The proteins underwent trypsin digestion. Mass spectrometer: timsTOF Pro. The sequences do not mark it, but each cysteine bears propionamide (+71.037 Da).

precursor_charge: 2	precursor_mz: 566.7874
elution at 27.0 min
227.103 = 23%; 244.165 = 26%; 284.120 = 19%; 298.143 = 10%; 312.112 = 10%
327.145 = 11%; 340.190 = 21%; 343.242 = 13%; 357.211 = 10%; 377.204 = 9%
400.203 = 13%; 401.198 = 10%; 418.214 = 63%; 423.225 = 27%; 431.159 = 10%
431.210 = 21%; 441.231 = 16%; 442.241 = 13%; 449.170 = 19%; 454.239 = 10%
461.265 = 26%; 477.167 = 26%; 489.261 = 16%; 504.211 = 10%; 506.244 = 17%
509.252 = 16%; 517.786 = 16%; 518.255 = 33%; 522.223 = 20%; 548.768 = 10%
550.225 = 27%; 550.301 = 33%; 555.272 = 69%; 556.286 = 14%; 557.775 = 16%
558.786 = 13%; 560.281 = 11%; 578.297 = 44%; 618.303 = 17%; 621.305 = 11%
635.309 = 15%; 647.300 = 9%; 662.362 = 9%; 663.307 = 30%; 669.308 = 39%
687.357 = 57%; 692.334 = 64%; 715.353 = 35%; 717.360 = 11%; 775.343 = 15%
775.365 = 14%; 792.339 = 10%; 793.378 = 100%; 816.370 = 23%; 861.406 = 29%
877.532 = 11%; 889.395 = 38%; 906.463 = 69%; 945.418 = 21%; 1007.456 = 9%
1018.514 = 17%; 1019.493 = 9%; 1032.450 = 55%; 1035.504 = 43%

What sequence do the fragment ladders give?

Neutral mass 1131.560 Da (precursor m/z 566.7874, 2+).

y series | from C-terminus | start H2O + H+ (19.018):
y2 244.165: +225.147 = tentatively K + P, order unknown
y3 418.214: +174.049 = C(+71.04)
y4 555.272: +137.058 = H
y5 692.334: +137.062 = H
y6 793.378: +101.044 = T
y7 906.463: +113.085 = L/I
y8 1035.504: +129.041 = E
Intact peptide (MH+) less the final y ion: 97.06 = P

b ladder, read from the N-terminal end, beginning with a proton (1.007):
b2 227.103: +226.096 = tentatively E + P, order unknown
b3 340.190: +113.087 = L/I
b4 441.231: +101.041 = T
b5 578.297: +137.066 = H
b6 715.353: +137.056 = H
b7 889.395: +174.042 = C(+71.04)
Whole peptide (MH+, less water) minus the last b ion: 225.16 = tentatively K + P, order unknown

The steps fix PELTHHC[225.147 Da], where a mass stands for residues that they leave open. I and L are not distinguished.

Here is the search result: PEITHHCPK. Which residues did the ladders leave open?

Gap 225.147 -> PK (225.148)
The peptide's calculated mass is 1131.550 Da.

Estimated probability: 99%
Labelled peaks: 244.17 y2 | 418.21 y3 | 555.27 y4 | 692.33 y5 | 793.38 y6 | 906.46 y7 | 1035.50 y8 | 518.26 y8++ | 227.10 b2 | 340.19 b3 | 441.23 b4 | 578.30 b5 | 715.35 b6 | 889.40 b7 | 400.20 y3-H2O | 775.37 y6-H2O | 509.25 y8-H2O++ | 423.23 b4-H2O | 560.28 b5-H2O | 550.30 a5 | 687.36 a6 | 861.41 a7 | 557.78 p-H2O++ | 284.12 internal-HC-CO | 312.11 internal-HC | 449.17 internal-HHC | 489.26 internal-ITHH